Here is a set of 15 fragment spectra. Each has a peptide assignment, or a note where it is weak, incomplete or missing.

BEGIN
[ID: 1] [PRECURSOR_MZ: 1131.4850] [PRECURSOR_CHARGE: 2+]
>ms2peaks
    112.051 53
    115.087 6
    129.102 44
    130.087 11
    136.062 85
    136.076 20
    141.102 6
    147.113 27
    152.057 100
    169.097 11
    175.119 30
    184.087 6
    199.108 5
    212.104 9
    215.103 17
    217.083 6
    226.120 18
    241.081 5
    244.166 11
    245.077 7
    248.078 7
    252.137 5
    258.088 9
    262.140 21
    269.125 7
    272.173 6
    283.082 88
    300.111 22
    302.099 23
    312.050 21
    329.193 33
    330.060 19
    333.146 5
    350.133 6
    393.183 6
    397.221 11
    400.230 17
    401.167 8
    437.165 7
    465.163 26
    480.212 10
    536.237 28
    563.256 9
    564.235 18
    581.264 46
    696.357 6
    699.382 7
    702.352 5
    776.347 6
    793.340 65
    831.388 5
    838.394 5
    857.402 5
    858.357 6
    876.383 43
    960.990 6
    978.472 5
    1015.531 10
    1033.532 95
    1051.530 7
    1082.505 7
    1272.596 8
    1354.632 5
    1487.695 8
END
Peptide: VDEGYISQGPNKT[Phospho]PDTSMDK [98%]
Calculated monoisotopic mass: 2260.9559 Da | Matched intensity: 37% | Protein's organism: Neurospora crassa
Peak labels:
y1-H2O 129.10
y1-NH3 130.09
imm Y 136.08
y1 147.11
b2 215.10
y2 262.14
int(GPN) 269.13
int(DEG) 302.10
int(EGY) 350.13
y3 393.18
int(GPNK) 397.22
b4 401.17
int(DEGY) 465.16
y4 480.21
a5 536.24
y5-H2O 563.26
b5 564.24
y5 581.26
y7 793.34
y8-H3PO4 876.38
precursor-H3PO4++ 1082.51
y12-H3PO4 1272.60

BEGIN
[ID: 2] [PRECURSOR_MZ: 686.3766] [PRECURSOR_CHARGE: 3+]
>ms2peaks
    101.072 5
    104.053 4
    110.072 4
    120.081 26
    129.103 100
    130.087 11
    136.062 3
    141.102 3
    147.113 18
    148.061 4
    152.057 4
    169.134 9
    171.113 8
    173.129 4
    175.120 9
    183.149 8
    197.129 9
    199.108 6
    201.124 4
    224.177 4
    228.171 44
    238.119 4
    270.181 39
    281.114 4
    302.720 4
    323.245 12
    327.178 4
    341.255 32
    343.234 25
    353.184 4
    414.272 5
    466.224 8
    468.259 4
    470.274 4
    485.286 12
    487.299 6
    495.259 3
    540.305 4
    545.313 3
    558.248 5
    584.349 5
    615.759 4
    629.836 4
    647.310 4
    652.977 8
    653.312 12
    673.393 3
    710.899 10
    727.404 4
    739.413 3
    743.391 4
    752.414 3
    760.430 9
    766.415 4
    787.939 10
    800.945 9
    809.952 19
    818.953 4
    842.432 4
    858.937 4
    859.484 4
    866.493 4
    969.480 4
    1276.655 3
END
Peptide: VKIPTGPAATSRPVS[Phospho]TAPVK [45%]; else VKIPTGPAATSRPVST[Phospho]APVK [25%]; else VKIPTGPAATS[Phospho]RPVSTAPVK [15%]; else VKIPTGPAAT[Phospho]SRPVSTAPVK [5%]
The site of the modification is ambiguous.
Protein's organism: Neurospora crassa
Peak labels, assuming the first:
y1-H2O 129.10
y1-NH3 130.09
y1 147.11
b2 228.17
b5++ 270.18
b3-H2O 323.25
b3 341.26
y3 343.23
int(PTGP) 353.18
y4 414.27
int(PTGPAA) 495.26
y15-H3PO4++ 710.90
y17-H3PO4++ 809.95
y17++ 858.94
y18-H3PO4++ 866.49

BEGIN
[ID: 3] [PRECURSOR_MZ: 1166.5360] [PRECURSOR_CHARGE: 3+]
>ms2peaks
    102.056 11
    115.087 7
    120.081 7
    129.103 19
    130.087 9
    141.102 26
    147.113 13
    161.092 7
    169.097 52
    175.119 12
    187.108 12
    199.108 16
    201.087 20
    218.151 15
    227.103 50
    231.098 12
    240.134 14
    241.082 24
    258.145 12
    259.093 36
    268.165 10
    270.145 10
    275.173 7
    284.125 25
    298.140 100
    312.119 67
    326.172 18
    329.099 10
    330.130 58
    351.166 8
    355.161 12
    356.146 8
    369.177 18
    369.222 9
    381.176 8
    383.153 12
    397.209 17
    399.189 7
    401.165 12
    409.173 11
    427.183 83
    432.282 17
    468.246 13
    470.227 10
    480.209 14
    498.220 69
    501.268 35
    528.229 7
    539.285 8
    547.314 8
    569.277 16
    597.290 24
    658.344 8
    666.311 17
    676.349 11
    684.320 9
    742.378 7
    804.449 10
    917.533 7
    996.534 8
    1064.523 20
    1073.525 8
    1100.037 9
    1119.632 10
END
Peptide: EEAAPAEEAVSVAPEAETTS[Phospho]EAETTLKEDTLAK [45%]; else EEAAPAEEAVSVAPEAETT[Phospho]SEAETTLKEDTLAK [20%]; else EEAAPAEEAVSVAPEAET[Phospho]TSEAETTLKEDTLAK [15%]; else other [20%]
The site of the modification is ambiguous.
Peak labels, assuming the first:
a1 102.06
y1-H2O 129.10
y1-NH3 130.09
y1 147.11
y2 218.15
a2 231.10
int(AAP) 240.13
b2-H2O 241.08
int(AVS) 258.15
b2 259.09
int(VAP) 268.17
int(PAE) 298.14
b3-H2O 312.12
b3 330.13
int(EAAP) 369.18
b4-H2O 383.15
int(VAPE) 397.21
b4 401.17
int(PAEE) 427.18
y4 432.28
a5 470.23
b5-H2O 480.21
b5 498.22
int(PEAET) 528.23
y5 547.31
int(PAEEAV) 597.29
y6-H2O 658.34
y6 676.35
y7 804.45
y8 917.53
y20-H3PO4++ 1073.53
y10 1119.63

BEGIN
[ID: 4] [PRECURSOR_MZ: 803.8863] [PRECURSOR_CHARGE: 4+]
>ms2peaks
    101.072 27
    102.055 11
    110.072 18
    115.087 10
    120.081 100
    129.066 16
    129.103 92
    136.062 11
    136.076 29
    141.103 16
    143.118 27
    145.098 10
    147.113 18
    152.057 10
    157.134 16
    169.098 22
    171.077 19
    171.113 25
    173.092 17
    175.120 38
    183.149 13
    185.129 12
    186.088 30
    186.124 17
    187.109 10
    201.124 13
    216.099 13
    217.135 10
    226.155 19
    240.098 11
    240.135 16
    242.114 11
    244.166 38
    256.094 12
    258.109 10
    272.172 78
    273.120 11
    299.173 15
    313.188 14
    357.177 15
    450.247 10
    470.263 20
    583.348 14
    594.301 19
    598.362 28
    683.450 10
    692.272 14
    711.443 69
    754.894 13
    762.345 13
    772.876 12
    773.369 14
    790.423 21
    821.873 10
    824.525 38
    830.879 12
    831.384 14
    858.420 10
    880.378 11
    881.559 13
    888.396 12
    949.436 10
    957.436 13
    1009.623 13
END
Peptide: KLGLDAILGQSSTAVSNTDGKTS[Phospho]PVGSHS[Phospho]PK [70%]; else KLGLDAILGQSSTAVS[Phospho]NTDGKTSPVGSHS[Phospho]PK [5%]; else other [25%]
The site of the modification is ambiguous.
Peak labels, assuming the first:
imm Q 101.07
imm H 110.07
y1-H2O 129.10
b3-H2O++ 141.10
y1 147.11
y2-H2O 226.16
y2 244.17
int(GQS) 273.12
int(LGQ) 299.17
y3-H3PO4 313.19
int(GLDA) 357.18
y4-H3PO4 450.25
y6-H3PO4 594.30
b6 598.36
a7 683.45
y6 692.27
b7 711.44
y8-H3PO4 790.42
b8 824.53
y16-H3PO4++ 830.88
y16-H3PO4++ isotope 831.38
b9 881.56
y8 888.40
y9-H3PO4 957.44
b10 1009.62

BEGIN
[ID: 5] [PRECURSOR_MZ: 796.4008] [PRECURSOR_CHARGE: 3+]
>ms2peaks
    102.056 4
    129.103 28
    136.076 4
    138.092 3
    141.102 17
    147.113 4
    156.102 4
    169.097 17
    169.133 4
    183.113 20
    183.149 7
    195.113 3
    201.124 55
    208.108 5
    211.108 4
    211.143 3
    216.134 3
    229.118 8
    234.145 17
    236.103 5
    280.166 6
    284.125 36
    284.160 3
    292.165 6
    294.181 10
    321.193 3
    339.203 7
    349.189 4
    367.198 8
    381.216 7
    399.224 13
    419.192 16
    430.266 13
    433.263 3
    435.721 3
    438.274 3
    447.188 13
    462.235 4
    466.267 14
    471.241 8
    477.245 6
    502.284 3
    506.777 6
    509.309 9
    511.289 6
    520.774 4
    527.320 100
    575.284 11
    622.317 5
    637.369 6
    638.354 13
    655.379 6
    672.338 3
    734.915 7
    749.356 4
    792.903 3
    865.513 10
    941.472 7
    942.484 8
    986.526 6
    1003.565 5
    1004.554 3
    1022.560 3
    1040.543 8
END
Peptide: EVPADYKPPTAVSS[Phospho]PIQPPVSK [50%]; else EVPADYKPPTAVS[Phospho]SPIQPPVSK [40%]
The site of the modification is ambiguous.
Protein's organism: Neurospora crassa
Peak labels, assuming the first:
a1 102.06
y1-H2O 129.10
imm Y 136.08
int(PA-CO) 141.10
y1 147.11
int(PA) 169.10
int(PI-CO) 183.15
int(PP) 195.11
a2 201.12
b2-H2O 211.11
int(PI) 211.14
y2-H2O 216.13
b2 229.12
y2 234.15
int(PAD) 284.13
int(PVS) 284.16
int(YK) 292.17
int(PPV) 294.18
int(PIQ) 339.20
int(PPTA) 367.20
int(PPVS) 381.22
y4 430.27
y8++ 433.26
int(PADY) 447.19
int(PPTAV) 466.27
y5-H2O 509.31
y10-H3PO4++ 511.29
y5 527.32
int(PADYK) 575.28
y6-H2O 637.37
y6-NH3 638.35
y6 655.38
int(PADYKP) 672.34
y15++ 792.90
y8 865.51

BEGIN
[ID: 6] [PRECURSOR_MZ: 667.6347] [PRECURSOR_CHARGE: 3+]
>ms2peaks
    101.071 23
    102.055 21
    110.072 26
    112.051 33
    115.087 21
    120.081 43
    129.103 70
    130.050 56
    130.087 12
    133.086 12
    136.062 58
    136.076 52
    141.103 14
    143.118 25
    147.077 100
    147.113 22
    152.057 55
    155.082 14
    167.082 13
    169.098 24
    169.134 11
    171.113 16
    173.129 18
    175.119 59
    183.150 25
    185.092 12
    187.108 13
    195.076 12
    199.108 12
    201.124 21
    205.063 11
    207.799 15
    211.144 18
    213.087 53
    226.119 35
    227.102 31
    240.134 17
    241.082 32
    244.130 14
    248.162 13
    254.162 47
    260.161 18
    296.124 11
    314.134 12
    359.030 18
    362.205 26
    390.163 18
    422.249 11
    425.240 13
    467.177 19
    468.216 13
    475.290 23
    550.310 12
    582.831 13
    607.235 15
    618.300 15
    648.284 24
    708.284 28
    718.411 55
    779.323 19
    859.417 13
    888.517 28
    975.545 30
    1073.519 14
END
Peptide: [Acetyl]-S[Phospho]EPESATAAM[Oxidation]GIGSVLNTK [45%]; else [Acetyl]-SEPES[Phospho]ATAAM[Oxidation]GIGSVLNTK [25%]; else [Acetyl]-SEPESAT[Phospho]AAM[Oxidation]GIGSVLNTK [20%]
The site of the modification is ambiguous.
Protein's organism: Neurospora crassa
Peak labels, assuming the first:
imm E 102.06
y1-H2O 129.10
y1-NH3 130.09
y1 147.11
b2-H3PO4 241.08
y2 248.16
y3 362.21
b4-H3PO4 467.18
y4 475.29
y7 718.41
y9 888.52

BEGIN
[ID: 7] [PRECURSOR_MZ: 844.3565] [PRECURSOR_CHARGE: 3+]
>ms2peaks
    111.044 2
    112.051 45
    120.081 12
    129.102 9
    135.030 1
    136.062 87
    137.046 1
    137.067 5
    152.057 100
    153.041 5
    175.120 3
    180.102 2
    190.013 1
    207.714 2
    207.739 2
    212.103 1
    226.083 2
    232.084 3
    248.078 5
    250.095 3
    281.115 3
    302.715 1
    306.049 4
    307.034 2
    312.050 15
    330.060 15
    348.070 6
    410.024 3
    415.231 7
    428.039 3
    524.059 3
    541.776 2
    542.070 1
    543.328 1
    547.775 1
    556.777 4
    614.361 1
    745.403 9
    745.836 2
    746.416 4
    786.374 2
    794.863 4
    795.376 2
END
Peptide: KLMAATQEES[Phospho]DEEMEDAKPNGK [40%]; else KLMAAT[Phospho]QEESDEEMEDAKPNGK [20%]; else other [40%]
The site of the modification is ambiguous.
Peak labels, assuming the first:
y1-H2O 129.10
y4 415.23
y5 543.33
y6 614.36

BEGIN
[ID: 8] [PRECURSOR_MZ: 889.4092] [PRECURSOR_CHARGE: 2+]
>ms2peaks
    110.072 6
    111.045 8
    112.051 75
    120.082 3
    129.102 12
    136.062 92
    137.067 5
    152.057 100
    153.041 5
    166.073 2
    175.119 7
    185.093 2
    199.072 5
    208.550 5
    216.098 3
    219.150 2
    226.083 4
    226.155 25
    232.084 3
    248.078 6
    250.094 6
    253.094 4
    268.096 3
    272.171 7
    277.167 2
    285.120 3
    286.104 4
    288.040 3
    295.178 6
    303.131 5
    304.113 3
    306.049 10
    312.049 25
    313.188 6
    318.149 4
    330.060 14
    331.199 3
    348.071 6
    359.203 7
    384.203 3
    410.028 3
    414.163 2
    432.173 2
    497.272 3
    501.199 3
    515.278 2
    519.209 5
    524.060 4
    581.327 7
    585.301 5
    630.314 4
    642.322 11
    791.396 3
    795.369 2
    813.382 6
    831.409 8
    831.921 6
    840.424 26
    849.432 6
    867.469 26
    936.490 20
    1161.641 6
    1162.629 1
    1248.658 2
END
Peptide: [Acetyl]-SSSQSPKS[Phospho]PKGPESPR [99%]
Calculated monoisotopic mass: 1776.8044 Da | Matched intensity: 27% | Protein's organism: Neurospora crassa
Peak labels:
y1 175.12
b2-H2O 199.07
y2 272.17
int(SSQ-H2O) 285.12
b3-H2O 286.10
int(SPK-H2O) 295.18
int(SSQ) 303.13
b3 304.11
int(SPK) 313.19
y3 359.20
b4-H2O 414.16
b4 432.17
b5-H2O 501.20
b5 519.21
y11-H3PO4++ 581.33
y5 585.30
y11++ 630.31
y6 642.32
b8-H3PO4 813.38
precursor-H3PO4++ 840.42
y8 867.47
y9-H3PO4 936.49
y11-H3PO4 1161.64
y12-H3PO4 1248.66

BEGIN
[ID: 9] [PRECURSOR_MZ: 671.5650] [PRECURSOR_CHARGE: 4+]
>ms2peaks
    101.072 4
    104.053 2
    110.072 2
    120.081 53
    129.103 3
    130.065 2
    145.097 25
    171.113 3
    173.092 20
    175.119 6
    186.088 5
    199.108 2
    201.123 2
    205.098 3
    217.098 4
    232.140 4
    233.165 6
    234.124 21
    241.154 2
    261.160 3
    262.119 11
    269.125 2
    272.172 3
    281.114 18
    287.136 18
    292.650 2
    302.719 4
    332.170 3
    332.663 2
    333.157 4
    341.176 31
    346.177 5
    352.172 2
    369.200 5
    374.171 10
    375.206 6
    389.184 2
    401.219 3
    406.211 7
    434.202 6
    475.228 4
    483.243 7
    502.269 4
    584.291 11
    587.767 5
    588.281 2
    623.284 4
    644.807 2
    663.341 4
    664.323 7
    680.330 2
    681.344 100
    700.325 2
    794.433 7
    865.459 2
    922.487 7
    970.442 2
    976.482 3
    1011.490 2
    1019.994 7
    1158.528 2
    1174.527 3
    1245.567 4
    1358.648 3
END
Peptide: TANFLSGSSRPQS[Phospho]SGGFGAIPTNHGR [30%]; else TANFLSGSSRPQSS[Phospho]GGFGAIPTNHGR [30%]; else TANFLSGS[Phospho]SRPQSSGGFGAIPTNHGR [20%]; else TANFLSGSS[Phospho]RPQSSGGFGAIPTNHGR [20%]
The site of the modification is ambiguous.
Protein's organism: Neurospora crassa
Peak labels, assuming the first:
imm Q 101.07
imm H 110.07
imm F 120.08
a2 145.10
int(PT-CO) 171.11
b2 173.09
y1 175.12
int(AN) 186.09
int(PT) 199.11
int(LS) 201.12
int(GF) 205.10
y2 232.14
int(FL-CO) 233.17
int(NF-CO) 234.12
int(FL) 261.16
int(NF) 262.12
b3-H2O 269.13
b3 287.14
y5++ 292.65
y6-H2O++ 332.17
y6-NH3++ 332.66
int(ANF) 333.16
y6++ 341.18
y3-NH3 352.17
y3 369.20
int(NFL) 375.21
a4 406.21
b4 434.20
y4 483.24
y5 584.29
y6-H2O 663.34
y6-NH3 664.32
y6 681.34
y7 794.43
y8 865.46
y9 922.49
y20-H3PO4++ 976.48
y21-H3PO4++ 1019.99

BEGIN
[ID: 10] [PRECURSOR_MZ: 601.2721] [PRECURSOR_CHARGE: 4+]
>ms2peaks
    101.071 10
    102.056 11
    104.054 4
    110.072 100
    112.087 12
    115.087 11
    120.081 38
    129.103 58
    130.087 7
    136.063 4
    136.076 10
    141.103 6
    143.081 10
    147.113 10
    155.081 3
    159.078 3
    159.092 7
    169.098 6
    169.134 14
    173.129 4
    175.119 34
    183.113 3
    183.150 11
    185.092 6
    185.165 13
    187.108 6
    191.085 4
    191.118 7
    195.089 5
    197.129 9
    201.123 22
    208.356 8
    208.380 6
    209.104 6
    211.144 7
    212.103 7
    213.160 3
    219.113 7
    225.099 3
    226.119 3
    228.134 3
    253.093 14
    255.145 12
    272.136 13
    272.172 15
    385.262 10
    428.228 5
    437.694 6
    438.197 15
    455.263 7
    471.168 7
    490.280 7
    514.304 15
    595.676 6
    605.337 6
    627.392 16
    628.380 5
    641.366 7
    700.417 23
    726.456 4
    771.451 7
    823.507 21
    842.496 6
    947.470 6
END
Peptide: SMHDFMS[Phospho]PTEQHAPVLEIPR [85%]; else SMHDFMSPT[Phospho]EQHAPVLEIPR [5%]
The site of the modification is ambiguous.
Calculated monoisotopic mass: 2401.0596 Da | Matched intensity: 42% | Protein's organism: Neurospora crassa
Peak labels, assuming the first:
imm Q 101.07
imm E 102.06
imm M 104.05
imm H 110.07
imm R-NH3 112.09
imm F 120.08
y1 175.12
a2 191.09
y2-NH3 255.15
y2 272.17
y3 385.26
b4 471.17
y4 514.30
y5 627.39
y6 726.46
y7 823.51

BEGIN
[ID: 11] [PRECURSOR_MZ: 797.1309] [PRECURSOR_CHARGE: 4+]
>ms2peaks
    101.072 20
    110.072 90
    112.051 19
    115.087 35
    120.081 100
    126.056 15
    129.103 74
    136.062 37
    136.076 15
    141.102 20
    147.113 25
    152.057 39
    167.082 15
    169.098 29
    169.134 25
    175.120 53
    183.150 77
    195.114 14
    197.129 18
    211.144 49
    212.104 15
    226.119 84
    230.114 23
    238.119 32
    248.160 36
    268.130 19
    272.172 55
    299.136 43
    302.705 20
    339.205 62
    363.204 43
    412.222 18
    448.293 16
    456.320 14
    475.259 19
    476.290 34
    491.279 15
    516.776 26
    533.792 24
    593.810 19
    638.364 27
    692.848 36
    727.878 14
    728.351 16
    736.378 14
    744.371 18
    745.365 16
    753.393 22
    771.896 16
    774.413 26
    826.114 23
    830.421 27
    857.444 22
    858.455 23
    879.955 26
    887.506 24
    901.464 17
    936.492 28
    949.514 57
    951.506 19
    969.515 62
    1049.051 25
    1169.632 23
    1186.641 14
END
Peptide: KLGHSEFGLPIQS[Phospho]AAPSTPGT[Phospho]PVDSTFKR [60%]; else KLGHSEFGLPIQSAAPS[Phospho]TPGT[Phospho]PVDSTFKR [15%]; else KLGHSEFGLPIQSAAPST[Phospho]PGT[Phospho]PVDSTFKR [10%]; else other [15%]
The site of the modification is ambiguous.
Protein's organism: Neurospora crassa
Peak labels, assuming the first:
imm Q 101.07
imm H 110.07
imm F 120.08
b3-H2O++ 141.10
y1 175.12
int(PIQ) 339.21
y8++ 475.26
y9-H3PO4++ 516.78
b10++ 533.79
y11-H3PO4++ 593.81
y5 638.36
y14-H3PO4++ 736.38
y6 753.39
y15-H3PO4++ 771.90
y8 949.51
b9-H2O 951.51
b9 969.52
y11-H3PO4 1186.64

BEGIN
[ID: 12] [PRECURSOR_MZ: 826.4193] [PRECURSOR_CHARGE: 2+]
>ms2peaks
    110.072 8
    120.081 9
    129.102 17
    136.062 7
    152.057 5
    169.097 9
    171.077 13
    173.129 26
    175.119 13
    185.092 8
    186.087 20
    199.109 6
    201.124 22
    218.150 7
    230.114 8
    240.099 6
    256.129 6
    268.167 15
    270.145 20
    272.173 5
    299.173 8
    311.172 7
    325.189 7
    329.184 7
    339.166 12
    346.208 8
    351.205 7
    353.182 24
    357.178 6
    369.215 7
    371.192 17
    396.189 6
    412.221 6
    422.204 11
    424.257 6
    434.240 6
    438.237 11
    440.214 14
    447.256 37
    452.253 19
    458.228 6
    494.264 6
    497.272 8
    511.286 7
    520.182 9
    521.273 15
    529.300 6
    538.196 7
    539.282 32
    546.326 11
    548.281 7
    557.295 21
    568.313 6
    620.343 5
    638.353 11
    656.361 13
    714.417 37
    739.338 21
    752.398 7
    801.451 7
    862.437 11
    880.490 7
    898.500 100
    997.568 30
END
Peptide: SLS[Phospho]TSVVPSPAVTQAK [50%]; else SLSTS[Phospho]VVPSPAVTQAK [35%]; else SLST[Phospho]SVVPSPAVTQAK [15%]
The site of the modification is ambiguous.
Protein's organism: Neurospora crassa
Peak labels, assuming the first:
y1-H2O 129.10
int(PA) 169.10
a2 173.13
int(PS) 185.09
b2 201.12
y2 218.15
int(TQ) 230.11
int(SPA) 256.13
int(PAV) 268.17
b3-H3PO4 270.15
y3-NH3 329.18
y3 346.21
int(PSPA) 353.18
int(PAVT) 369.22
b4-H3PO4 371.19
y4 447.26
int(PSPAV) 452.25
b5-H3PO4 458.23
int(PAVTQ) 497.27
y5-NH3 529.30
b5-H2O 538.20
y5 546.33
b6-H3PO4 557.30
int(PAVTQA) 568.31
b7-H3PO4 656.36
y7 714.42
y8 801.45
y9-H2O 880.49
y9 898.50
y10 997.57

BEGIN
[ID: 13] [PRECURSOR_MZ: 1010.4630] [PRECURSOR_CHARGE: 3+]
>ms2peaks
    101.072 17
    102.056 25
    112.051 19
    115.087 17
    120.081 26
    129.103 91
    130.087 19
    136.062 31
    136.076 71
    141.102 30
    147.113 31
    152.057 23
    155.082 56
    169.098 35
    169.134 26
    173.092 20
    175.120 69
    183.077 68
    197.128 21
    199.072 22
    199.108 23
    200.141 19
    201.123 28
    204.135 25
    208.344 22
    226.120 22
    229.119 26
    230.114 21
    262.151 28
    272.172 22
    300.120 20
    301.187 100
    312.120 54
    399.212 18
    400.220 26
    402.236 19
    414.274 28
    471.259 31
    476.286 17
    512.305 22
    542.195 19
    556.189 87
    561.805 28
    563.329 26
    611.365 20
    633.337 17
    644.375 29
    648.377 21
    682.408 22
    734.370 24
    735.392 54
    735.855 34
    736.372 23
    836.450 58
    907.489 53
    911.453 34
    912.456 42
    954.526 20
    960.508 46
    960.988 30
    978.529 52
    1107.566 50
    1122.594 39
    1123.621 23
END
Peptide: AKEAAPT[Phospho]PVTSEDSETEVEAATSTASLTR [75%]; else AKEAAPTPVTS[Phospho]EDSETEVEAATSTASLTR [5%]; else other [20%]
The site of the modification is ambiguous.
Peak labels, assuming the first:
imm E 102.06
y1 175.12
b2 200.14
a3 301.19
b4 400.22
b5 471.26
y4 476.29
y6 648.38
y8 836.45
y9 907.49
y10-H2O 960.51
y10 978.53
y11 1107.57

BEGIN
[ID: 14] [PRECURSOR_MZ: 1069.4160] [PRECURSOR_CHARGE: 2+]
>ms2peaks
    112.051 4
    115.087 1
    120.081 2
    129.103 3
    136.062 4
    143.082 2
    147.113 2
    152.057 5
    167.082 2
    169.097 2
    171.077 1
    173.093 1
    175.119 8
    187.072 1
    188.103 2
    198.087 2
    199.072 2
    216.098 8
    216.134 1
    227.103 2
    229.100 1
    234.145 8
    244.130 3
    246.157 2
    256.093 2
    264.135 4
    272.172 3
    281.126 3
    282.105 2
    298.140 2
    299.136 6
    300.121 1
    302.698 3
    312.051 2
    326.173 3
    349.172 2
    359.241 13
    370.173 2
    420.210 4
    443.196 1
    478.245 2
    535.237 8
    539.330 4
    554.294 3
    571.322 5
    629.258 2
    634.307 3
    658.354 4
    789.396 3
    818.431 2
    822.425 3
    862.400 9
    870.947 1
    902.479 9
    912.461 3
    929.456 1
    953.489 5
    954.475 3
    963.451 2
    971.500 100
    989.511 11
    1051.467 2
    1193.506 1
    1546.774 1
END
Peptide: NTTAGS[Phospho]EGFDDTPMVDADSK [75%]; else NTT[Phospho]AGSEGFDDTPMVDADSK [20%]
The site of the modification is ambiguous.
Protein's organism: Neurospora crassa
Peak labels, assuming the first:
imm F 120.08
y1-H2O 129.10
y1 147.11
a2 188.10
b2-H2O 198.09
b2-NH3 199.07
b2 216.10
y2-H2O 216.13
y2 234.15
b3-H2O 299.14
b3-NH3 300.12
y3 349.17
b4-H2O 370.17
y4 420.21
int(PMVD) 443.20
y5 535.24
int(PMVDAD) 629.26
y6 634.31
y8 862.40
y9 963.45
y11 1193.51

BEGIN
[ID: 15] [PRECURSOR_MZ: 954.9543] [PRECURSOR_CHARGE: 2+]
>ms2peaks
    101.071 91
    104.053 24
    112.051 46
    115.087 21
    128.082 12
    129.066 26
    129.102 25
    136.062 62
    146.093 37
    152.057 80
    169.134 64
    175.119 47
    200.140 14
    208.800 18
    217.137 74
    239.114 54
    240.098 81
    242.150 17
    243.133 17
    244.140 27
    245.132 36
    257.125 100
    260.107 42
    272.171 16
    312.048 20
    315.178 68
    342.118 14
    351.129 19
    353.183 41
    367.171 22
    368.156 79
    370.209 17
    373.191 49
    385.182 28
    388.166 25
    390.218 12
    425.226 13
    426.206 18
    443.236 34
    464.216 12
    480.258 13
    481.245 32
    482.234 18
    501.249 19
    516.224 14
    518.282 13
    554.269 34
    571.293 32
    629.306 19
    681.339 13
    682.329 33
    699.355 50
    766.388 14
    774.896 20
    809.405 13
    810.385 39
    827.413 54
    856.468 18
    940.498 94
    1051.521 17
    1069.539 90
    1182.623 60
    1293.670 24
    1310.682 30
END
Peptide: IMQQQLELQQQQAS[Phospho]R [99%]
Calculated monoisotopic mass: 1907.8925 Da | Matched intensity: 44% | Protein's organism: Neurospora crassa
Peak labels:
imm Q 101.07
imm M 104.05
y1 175.12
a2 217.14
y2-H3PO4 244.14
b2 245.13
y3-H3PO4 315.18
y2 342.12
int(QQL) 370.21
b3 373.19
int(QQQ) 385.18
int(MQQ) 388.17
y4-H3PO4 443.24
b4 501.25
int(MQQQ) 516.22
y5-H3PO4 571.29
b5 629.31
y6-H3PO4 699.36
y7-H3PO4 827.41
y8-H3PO4 940.50
y9-H3PO4 1069.54
y10-H3PO4 1182.62
y11-H3PO4 1310.68

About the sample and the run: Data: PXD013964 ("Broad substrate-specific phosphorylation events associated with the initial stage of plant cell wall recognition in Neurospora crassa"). Taxonomy: Neurospora crassa. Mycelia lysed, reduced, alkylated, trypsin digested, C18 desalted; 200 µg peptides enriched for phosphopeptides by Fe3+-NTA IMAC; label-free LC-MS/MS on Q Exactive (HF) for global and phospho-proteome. The digestion used trypsin.